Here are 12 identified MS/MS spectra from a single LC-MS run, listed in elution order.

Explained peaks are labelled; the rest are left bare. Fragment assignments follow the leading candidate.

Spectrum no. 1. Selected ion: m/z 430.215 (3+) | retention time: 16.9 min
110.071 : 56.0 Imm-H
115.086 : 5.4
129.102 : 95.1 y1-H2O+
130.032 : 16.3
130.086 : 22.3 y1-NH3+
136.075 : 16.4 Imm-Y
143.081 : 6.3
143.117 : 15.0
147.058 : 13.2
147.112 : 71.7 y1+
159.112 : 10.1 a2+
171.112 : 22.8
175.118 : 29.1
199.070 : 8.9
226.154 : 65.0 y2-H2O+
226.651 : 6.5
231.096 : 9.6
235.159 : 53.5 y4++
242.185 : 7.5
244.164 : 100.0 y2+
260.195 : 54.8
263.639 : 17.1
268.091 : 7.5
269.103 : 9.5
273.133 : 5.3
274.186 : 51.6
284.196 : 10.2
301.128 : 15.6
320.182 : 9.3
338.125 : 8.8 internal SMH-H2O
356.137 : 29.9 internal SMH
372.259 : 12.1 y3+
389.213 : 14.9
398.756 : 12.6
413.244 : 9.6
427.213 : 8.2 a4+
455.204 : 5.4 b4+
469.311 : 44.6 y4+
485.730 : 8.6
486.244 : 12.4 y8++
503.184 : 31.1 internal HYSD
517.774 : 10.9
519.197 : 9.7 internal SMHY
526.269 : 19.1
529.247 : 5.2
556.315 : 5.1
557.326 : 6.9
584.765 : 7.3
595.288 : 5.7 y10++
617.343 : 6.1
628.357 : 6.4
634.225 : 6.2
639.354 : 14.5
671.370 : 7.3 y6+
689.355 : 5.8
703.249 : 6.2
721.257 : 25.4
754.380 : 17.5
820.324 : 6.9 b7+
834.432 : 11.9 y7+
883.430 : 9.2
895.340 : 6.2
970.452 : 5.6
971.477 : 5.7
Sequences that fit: {"VSMHYSDPKPK": "99%"}

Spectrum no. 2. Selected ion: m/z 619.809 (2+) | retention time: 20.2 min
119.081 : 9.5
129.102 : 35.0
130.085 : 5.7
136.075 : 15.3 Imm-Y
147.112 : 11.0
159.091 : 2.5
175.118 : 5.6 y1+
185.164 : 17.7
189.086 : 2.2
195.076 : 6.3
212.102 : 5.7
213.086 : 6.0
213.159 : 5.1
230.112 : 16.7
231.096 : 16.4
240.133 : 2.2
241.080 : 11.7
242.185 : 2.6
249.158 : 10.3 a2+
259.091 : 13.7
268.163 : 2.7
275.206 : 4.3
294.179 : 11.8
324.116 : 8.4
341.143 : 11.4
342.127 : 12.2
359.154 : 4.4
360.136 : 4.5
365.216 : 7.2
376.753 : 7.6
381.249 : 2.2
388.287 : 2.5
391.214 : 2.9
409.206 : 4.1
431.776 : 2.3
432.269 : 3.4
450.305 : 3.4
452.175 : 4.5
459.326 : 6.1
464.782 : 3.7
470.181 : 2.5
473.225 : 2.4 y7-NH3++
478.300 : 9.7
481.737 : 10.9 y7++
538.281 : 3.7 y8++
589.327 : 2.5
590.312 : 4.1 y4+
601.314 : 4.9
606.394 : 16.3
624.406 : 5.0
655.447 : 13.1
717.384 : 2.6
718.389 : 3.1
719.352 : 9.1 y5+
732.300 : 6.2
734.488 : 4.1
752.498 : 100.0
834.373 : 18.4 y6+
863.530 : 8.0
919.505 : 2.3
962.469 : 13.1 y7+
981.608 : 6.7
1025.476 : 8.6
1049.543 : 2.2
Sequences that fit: {"YLKDEQLC[+71.0371]R": "90%"}
Likely co-fragmented peptide: EETQPPVALKK (2+, m/z 620.35): y1+ 147.112, b2+ 259.091, y2+ 275.206, b3+ 360.136, y4+ 459.326, y6+ 655.447, y7+ 752.498, y9+ 981.608

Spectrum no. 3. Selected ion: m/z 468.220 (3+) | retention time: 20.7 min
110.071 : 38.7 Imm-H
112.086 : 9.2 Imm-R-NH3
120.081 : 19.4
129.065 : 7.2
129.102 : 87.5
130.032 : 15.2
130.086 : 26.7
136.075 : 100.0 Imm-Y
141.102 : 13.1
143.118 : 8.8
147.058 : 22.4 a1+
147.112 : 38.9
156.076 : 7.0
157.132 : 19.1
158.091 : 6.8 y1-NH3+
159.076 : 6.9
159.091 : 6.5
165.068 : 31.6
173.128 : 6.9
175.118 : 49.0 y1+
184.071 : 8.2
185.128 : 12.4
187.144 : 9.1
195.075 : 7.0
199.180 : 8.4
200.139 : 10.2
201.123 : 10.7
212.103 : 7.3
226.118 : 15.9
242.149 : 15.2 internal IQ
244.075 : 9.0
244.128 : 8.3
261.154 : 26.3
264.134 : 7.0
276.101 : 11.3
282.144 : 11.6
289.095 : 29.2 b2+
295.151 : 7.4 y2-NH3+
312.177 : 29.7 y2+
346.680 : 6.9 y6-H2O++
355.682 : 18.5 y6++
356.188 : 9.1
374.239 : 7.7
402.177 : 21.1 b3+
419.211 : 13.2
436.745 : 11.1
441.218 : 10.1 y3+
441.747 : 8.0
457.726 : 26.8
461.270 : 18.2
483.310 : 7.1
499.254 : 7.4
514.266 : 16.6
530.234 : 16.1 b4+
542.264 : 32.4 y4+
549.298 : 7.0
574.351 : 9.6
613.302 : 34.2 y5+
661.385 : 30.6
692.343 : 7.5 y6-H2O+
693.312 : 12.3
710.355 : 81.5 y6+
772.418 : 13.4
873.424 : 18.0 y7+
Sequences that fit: {"C[+71.0371]NIQYPATEHR": "90%"}
Likely co-fragmented peptide: M[Oxidation]QSLSLNK (2+, m/z 468.74): y1+ 147.112, y2+ 261.154, b2+ 276.101, y3+ 374.239, y4+ 461.270, y5+ 574.351, y6+ 661.385

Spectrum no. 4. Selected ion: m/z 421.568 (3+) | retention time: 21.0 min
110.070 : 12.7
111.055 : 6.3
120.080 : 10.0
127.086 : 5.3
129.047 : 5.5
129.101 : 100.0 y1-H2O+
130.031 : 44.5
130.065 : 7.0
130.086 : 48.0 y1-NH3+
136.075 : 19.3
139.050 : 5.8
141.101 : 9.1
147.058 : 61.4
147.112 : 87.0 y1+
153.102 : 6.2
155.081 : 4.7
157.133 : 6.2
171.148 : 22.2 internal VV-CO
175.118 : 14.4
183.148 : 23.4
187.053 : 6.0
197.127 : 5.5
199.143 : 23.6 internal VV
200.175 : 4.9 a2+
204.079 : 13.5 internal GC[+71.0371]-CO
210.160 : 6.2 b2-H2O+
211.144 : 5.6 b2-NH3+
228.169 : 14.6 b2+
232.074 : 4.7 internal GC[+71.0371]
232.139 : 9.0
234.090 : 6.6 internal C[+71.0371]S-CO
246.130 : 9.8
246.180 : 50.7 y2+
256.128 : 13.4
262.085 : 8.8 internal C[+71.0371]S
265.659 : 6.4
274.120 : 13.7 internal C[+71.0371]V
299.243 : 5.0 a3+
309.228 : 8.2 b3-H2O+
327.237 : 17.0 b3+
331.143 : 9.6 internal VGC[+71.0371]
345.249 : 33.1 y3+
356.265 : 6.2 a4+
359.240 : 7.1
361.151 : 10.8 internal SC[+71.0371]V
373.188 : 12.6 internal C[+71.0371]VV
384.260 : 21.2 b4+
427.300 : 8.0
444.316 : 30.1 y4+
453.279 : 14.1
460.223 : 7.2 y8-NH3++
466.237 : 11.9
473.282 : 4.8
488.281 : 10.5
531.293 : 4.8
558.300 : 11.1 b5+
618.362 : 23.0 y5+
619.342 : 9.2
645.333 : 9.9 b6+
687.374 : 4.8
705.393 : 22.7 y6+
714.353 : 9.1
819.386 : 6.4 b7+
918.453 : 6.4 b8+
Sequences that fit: {"KVVGC[+71.0371]SC[+71.0371]VVVK": "90%"}

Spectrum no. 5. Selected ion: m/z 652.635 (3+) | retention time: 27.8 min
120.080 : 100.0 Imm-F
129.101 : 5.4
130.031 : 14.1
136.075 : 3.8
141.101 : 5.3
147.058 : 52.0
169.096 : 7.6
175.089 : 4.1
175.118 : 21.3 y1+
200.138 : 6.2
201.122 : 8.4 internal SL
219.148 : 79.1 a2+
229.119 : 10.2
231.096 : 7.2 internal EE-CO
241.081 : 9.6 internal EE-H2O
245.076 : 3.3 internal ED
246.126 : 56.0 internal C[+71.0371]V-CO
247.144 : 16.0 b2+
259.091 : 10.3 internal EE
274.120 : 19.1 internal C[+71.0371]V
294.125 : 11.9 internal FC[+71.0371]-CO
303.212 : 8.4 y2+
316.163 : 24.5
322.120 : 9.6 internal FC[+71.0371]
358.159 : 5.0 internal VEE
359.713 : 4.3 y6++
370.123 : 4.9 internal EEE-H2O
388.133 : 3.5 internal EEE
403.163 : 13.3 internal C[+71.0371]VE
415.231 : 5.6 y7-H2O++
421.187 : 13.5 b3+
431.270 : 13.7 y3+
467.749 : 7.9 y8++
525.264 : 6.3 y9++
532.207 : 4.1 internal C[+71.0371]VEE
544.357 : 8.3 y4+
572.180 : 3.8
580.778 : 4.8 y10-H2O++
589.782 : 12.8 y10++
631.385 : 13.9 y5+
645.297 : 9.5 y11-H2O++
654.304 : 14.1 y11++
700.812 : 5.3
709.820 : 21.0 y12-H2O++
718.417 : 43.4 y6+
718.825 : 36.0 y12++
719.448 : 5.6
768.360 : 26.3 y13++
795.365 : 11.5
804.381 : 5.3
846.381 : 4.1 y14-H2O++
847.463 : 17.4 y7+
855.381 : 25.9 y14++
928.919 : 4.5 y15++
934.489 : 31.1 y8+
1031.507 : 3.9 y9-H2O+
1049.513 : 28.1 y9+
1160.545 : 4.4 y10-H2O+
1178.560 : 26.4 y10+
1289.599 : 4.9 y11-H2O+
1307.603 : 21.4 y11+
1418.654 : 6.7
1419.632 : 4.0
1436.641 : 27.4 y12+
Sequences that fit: {"VFC[+71.0371]VEEEDSESSLQKR": "90%"}

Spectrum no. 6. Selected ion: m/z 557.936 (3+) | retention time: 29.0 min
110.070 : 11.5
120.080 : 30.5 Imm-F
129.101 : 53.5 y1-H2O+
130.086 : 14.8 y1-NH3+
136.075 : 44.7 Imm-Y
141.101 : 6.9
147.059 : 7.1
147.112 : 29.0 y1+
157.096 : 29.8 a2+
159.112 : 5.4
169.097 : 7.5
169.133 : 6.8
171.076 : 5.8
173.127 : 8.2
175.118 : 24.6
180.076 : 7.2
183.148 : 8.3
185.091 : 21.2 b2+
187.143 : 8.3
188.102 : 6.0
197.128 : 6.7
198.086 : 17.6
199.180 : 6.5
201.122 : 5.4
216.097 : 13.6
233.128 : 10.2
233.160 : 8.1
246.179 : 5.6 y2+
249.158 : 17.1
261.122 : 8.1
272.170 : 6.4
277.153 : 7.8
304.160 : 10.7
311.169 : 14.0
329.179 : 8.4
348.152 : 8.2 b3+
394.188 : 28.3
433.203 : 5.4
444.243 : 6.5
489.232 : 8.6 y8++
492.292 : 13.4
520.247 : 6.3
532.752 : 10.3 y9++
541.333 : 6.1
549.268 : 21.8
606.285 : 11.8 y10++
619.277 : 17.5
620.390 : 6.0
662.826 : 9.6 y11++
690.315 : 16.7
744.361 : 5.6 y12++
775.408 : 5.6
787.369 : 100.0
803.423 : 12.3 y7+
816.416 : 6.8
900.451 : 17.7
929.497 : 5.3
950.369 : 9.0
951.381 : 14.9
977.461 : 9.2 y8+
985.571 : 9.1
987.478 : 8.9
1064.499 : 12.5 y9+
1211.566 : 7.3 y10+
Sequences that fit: {"SPYLFSC[+71.0371]GEDKQVK": "90%"}

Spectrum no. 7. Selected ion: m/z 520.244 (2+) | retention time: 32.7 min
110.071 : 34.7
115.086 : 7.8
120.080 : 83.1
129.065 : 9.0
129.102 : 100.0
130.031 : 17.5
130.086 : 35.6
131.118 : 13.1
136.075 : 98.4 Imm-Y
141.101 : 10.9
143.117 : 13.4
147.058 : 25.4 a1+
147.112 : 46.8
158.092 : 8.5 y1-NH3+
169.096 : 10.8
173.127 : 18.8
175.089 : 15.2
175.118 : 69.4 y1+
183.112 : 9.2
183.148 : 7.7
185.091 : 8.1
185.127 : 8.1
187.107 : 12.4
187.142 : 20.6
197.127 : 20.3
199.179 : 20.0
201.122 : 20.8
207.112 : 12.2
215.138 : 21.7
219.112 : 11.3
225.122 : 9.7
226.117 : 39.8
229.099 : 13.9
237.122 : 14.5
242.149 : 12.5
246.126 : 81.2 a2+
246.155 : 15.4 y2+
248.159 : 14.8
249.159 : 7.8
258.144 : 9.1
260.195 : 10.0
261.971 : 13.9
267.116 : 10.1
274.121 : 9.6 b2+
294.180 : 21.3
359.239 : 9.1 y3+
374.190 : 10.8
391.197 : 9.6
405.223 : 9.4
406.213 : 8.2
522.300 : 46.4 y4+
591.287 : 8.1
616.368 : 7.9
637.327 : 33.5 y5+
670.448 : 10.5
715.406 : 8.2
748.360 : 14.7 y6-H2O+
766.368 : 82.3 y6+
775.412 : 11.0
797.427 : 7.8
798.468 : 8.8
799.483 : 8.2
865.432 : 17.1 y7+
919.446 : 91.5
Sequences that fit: {"C[+71.0371]VEDYLAR": "90%"}

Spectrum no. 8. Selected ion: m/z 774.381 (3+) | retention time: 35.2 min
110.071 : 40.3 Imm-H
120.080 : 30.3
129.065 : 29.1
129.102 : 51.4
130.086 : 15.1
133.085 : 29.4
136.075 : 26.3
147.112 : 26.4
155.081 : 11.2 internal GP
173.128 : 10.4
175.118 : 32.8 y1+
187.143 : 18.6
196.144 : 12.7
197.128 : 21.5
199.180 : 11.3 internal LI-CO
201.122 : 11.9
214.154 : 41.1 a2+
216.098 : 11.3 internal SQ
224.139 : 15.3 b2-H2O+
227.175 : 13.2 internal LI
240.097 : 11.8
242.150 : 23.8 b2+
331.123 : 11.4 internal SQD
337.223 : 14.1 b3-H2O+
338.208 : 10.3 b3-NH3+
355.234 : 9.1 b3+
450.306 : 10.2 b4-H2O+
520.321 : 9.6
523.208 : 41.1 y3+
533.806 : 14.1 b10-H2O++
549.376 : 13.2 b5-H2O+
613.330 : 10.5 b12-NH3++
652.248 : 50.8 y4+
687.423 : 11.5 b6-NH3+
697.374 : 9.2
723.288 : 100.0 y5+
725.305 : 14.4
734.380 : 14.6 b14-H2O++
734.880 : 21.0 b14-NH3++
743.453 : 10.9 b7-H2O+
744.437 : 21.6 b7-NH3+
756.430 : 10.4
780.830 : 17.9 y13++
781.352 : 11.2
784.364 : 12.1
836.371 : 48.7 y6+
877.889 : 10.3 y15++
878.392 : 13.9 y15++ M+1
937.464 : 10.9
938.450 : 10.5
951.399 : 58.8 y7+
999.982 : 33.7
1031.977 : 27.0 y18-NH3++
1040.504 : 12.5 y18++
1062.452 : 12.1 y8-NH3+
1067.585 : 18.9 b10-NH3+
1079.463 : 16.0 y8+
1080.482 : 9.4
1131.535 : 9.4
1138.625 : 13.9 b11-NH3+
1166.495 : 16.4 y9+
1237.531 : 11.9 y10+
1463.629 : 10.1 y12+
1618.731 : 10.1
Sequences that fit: {"QLIIVHGPPEASQDLAEC[+71.0371]C[+71.0371]R": "90%"}

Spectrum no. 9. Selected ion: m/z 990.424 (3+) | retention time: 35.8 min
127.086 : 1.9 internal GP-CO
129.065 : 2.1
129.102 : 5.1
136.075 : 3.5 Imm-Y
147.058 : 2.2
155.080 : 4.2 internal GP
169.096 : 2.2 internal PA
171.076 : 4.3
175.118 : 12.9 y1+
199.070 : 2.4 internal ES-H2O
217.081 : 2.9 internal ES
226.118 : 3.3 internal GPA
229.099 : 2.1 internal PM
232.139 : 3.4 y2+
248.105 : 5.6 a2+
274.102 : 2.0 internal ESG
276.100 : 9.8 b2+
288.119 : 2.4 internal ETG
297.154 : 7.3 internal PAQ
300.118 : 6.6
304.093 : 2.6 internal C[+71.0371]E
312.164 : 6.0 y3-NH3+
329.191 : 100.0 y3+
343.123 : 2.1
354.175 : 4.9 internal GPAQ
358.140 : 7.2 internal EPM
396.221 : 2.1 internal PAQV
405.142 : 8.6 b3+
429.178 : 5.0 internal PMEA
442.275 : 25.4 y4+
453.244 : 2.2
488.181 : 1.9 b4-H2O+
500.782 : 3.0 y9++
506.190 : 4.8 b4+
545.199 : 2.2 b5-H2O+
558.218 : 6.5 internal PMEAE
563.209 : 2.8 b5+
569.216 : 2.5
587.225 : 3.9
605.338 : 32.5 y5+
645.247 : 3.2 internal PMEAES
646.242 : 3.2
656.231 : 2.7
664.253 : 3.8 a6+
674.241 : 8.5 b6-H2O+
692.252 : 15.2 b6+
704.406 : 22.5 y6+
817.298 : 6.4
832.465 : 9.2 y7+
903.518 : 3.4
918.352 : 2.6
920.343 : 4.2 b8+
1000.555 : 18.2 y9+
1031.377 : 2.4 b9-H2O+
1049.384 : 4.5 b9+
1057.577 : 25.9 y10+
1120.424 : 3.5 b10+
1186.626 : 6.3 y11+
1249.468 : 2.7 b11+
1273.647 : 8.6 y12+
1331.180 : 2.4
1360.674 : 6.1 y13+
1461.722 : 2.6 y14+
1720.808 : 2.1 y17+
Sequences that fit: {"TC[+71.0371]ETGEPMEAESGDTSSEGPAQVYLPGR": "90%"}

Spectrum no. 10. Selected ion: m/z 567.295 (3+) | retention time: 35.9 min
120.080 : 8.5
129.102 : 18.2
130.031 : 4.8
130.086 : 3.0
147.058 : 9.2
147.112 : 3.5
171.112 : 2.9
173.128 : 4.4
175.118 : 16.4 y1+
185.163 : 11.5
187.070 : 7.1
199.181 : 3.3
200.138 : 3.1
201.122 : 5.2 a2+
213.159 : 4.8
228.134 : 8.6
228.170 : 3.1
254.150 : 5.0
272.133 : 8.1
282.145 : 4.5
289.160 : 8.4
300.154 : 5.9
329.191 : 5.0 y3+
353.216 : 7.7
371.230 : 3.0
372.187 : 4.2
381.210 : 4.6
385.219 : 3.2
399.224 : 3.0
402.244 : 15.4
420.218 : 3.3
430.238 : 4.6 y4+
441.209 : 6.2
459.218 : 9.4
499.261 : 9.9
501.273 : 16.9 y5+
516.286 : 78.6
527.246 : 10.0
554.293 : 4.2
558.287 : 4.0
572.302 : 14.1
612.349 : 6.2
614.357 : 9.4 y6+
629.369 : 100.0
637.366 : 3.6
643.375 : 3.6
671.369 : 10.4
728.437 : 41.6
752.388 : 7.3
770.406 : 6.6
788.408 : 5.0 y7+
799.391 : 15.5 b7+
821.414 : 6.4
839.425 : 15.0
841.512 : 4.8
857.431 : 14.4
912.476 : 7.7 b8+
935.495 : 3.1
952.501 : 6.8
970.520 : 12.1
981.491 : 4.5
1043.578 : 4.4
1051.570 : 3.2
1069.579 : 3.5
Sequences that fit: {"DLERGVEIC[+71.0371]IATPGR": "90%"}
Likely co-fragmented peptide: EGIVKQDSLVINLNR (3+, m/z 566.65): b2+ 187.070, y2+ 289.160, b3+ 300.154, b4+ 399.224, y3+ 402.244, y4+ 516.286, y5+ 629.369, y6+ 728.437, b8+ 857.431, b9+ 970.520, y9+ 1043.578, b10+ 1069.579

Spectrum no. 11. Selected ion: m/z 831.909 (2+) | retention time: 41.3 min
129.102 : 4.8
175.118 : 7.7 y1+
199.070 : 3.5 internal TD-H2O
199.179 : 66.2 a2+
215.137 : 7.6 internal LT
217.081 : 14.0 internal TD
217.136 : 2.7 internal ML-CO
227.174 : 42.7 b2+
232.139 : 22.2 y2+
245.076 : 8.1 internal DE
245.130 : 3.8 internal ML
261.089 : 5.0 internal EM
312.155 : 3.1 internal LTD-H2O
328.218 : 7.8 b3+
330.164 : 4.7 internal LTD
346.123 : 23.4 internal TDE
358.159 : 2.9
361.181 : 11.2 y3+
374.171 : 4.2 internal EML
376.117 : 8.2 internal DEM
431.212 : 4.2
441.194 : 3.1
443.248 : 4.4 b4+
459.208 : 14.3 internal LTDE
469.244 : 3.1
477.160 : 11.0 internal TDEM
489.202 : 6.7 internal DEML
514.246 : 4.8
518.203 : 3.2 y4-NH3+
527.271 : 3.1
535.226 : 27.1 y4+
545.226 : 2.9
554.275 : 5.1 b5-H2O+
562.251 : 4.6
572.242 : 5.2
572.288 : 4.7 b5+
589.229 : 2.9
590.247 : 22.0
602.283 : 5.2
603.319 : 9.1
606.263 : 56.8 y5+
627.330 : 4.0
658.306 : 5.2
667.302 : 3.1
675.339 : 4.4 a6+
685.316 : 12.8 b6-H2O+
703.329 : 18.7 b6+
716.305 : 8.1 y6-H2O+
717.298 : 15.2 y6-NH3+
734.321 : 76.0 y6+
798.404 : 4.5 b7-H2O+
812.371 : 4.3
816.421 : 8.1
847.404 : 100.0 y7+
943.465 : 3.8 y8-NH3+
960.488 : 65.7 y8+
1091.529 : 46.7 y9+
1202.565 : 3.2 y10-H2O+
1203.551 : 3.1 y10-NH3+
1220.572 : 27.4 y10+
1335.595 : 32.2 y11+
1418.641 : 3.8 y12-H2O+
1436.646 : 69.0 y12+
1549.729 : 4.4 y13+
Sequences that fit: {"ILTDEMLLQAC[+71.0371]EGR": "90%"}

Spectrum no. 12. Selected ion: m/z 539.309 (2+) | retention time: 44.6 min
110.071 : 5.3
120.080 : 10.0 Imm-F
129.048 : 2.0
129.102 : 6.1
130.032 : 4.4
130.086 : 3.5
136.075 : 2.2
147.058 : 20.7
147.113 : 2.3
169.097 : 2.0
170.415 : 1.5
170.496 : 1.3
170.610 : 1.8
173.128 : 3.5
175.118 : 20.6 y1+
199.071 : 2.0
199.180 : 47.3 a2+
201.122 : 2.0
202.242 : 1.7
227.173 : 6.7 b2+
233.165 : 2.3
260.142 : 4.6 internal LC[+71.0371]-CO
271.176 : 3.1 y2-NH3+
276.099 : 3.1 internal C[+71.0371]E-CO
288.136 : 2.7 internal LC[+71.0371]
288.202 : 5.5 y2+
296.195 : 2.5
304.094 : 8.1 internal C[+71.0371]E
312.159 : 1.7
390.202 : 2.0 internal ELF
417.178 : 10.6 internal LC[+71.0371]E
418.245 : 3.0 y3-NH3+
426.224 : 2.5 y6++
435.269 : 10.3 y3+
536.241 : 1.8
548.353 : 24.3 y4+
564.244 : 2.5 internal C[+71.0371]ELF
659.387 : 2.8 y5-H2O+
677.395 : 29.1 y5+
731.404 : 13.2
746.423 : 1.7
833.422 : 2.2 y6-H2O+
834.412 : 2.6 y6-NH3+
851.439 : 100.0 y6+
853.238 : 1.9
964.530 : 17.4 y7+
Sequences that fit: {"LLC[+71.0371]ELFIR": "90%"}

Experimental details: Sample species: Homo sapiens. Sample details: strain: A549; material: cell lysate immunoprecipitate; extract: anti-FLAG immunoprecipitation. Proteins were cut into peptides with trypsin. Mass spectrometer Orbitrap Exploris 480, fragmentation HCD.